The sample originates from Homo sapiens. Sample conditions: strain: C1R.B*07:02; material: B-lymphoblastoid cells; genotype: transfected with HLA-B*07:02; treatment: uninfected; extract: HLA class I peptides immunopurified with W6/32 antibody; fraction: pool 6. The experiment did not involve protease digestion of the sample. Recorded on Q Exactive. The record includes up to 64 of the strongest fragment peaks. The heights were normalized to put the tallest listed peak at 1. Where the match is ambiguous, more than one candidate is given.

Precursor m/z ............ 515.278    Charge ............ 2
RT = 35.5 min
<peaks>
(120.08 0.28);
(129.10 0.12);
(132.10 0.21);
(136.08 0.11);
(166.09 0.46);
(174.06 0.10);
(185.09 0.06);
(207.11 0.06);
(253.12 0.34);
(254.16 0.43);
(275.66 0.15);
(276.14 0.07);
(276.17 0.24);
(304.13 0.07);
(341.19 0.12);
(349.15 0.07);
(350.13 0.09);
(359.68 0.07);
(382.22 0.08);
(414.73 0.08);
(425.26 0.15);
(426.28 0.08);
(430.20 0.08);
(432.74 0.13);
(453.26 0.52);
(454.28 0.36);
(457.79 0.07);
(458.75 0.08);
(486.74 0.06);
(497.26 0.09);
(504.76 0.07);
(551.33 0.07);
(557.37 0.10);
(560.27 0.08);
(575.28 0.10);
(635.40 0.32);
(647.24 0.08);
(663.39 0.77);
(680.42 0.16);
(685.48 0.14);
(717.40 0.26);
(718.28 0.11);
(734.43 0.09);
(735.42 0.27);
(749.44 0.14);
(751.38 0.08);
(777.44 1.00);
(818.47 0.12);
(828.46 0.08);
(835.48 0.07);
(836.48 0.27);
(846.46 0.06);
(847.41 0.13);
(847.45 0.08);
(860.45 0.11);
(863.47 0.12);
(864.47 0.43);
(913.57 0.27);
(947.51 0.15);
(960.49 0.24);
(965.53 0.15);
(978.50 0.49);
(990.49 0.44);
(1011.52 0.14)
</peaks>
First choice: RPQAPLNSF
Estimated confidence: secure, 99%
Chemical formula: C46H72N14O13; Explained intensity: 47%; Bond coverage: 7 of 8; Protein match: Mitotic deacetylase-associated SANT domain protein (MIDEAS, Q6PJG2)
Marked peaks:
- 166.09: y1
- 253.12: y2
- 254.16: b2
- 382.22: b3
- 453.26: b4
- 275.66: b5^2+
- 663.39: b6
- 777.44: b7
- 864.47: b8
- 432.74: b8^2+
- 349.15: y3-18
- 350.13: y3-17
- 560.27: y5-17
- 846.46: b8-18
- 847.45: b8-17
- 425.26: a4
- 635.40: a6
- 749.44: a7
- 836.48: a8